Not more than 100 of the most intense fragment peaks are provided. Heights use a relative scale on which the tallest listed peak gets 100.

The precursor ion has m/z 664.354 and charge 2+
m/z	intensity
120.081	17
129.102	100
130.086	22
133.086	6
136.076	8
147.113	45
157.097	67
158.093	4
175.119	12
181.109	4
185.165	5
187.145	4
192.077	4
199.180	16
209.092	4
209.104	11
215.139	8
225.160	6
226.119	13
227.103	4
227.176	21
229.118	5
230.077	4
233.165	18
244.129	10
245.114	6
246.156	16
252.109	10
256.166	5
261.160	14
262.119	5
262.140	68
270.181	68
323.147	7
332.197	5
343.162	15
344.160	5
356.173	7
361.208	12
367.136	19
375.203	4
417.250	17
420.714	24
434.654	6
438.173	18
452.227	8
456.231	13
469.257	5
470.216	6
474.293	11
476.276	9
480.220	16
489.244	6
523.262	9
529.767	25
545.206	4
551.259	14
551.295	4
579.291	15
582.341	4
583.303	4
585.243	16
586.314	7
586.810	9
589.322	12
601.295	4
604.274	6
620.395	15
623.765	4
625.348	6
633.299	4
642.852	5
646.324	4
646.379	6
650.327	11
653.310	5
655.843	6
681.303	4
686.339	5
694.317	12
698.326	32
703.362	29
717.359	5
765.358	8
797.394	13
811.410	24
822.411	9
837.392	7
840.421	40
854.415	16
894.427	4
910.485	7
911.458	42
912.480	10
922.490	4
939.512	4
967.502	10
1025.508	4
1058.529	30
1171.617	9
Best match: (carb)-ILFAHNDLVDK (confidence 99%)
Molecular formula: C60H94N16O18; Calculated mass: 1326.6932 Da; Protein match: DNA replication licensing factor MCM4 (MCM4, P33991); Residues: 371-381; Protein's organism: Homo sapiens; Precursor neutral mass: 1326.693 Da; Order taken from the database: none
Assignments:
| m/z | ion |
|---|---|
| 147.11 | y1 |
| 262.14 | y2 |
| 361.21 | y3 |
| 474.29 | y4 |
| 589.32 | y5 |
| 703.36 | y6 |
| 840.42 | y7 |
| 420.71 | y7++ |
| 911.46 | y8 |
| 456.23 | y8++ |
| 1058.53 | y9 |
| 529.77 | y9++ |
| 1171.62 | y10 |
| 586.31 | y10++ |
| 157.10 | b1 |
| 270.18 | b2 |
| 417.25 | b3 |
| 625.35 | b5 |
| 854.42 | b7 |
| 967.50 | b8 |
| 130.09 | y1-NH3 |
| 244.13 | y2-H2O |
| 245.11 | y2-NH3 |
| 686.34 | y6-NH3 |
| 822.41 | y7-H2O |
| 894.43 | y8-NH3 |
| 837.39 | b7-NH3 |
| 129.10 | a1 |
| 655.84 | parent-NH3++ |
| 181.11 | int AH-CO |
| 209.10 | int AH |
| 229.12 | int DL |
| 230.08 | int ND |
| 233.17 | int LF-CO |
| 252.11 | int HN |
| 261.16 | int LF |
| 323.15 | int AHN |
| 332.20 | int LFA |
| 343.16 | int NDL |
| 356.17 | int FAH |
| 367.14 | int HND |
| 438.17 | int AHND |
| 469.26 | int LFAH |
| 470.22 | int FAHN |
| 480.22 | int HNDL |
| 120.08 | imm F |
| 586.81 | y10++ 13C |

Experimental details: The sample comes from Homo sapiens. Sample conditions: clinical group: histologically normal; time: adult; material: monocytes; extract: basic reversed-phase peptide fractionation; method: basic reversed-phase fractionation, LTQ Orbitrap Elite; fraction: 22. The experiment used HCD for fragmentation.